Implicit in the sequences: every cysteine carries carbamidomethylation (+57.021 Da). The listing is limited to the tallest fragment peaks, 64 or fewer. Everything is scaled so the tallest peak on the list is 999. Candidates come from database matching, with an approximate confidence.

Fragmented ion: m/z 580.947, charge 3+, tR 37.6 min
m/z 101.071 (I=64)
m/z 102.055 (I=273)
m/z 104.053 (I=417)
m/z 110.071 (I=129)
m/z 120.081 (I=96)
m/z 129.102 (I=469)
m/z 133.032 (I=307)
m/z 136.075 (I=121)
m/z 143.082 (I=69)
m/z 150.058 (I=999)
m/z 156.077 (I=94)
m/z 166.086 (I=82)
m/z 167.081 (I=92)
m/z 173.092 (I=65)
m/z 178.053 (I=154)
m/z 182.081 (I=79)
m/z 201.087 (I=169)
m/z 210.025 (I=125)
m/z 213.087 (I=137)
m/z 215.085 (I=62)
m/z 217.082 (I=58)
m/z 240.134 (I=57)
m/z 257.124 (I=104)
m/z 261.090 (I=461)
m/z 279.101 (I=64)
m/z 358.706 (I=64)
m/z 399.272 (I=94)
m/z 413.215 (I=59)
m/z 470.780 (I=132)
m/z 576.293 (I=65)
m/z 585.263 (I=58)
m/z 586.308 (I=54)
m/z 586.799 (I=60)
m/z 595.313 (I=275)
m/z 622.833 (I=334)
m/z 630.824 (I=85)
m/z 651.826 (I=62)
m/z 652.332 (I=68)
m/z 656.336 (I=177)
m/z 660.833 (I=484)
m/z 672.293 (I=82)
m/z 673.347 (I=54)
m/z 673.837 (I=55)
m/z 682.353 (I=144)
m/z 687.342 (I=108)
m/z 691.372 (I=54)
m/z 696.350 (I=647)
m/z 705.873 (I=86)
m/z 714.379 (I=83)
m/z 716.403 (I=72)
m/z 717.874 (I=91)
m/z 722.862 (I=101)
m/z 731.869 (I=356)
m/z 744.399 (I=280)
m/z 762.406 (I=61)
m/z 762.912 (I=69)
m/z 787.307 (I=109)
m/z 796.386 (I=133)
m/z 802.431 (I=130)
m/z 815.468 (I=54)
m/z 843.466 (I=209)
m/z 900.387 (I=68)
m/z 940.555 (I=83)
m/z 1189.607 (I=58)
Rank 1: KSTIQRSTETGMAAEM, probability 0.90
Mods: none
Elemental formula: C69H121N21O27S2
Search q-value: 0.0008
Protein: Regulating synaptic membrane exocytosis protein 1 (RIMS1, Q86UR5)
Specificity: one end was not made by the enzyme
Identified fragments: immonium Q = 101.071, immonium E = 102.055, immonium M = 104.053, int AA = 143.082, y1 = 150.058, int AE-CO = 173.092, int AE = 201.087, y2-H2O = 261.090, y2 = 279.101, b11-H2O 2+ = 586.308, b11-NH3 2+ = 586.799, b11 2+ = 595.313, b12-H2O 2+ = 651.826, b12-H2O 2+ isotope = 652.332, b12 2+ = 660.833, b13-H2O 2+ = 687.342, b13 2+ = 696.350, b14-H2O 2+ = 722.862, b14 2+ = 731.869, b15 2+ = 796.386, b11 = 1189.607

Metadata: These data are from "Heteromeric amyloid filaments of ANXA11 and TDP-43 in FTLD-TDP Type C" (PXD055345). The origin of the sample is Homo sapiens. Recorded for this sample: material: prefrontal cortex, sarkosyl-insoluble filament extract; clinical group: FTLD-TDP type C; extract: sarkosyl-insoluble, chymotrypsin digest; fraction: 2. Digestion: chymotrypsin. These are HCD spectra acquired on Q Exactive Plus.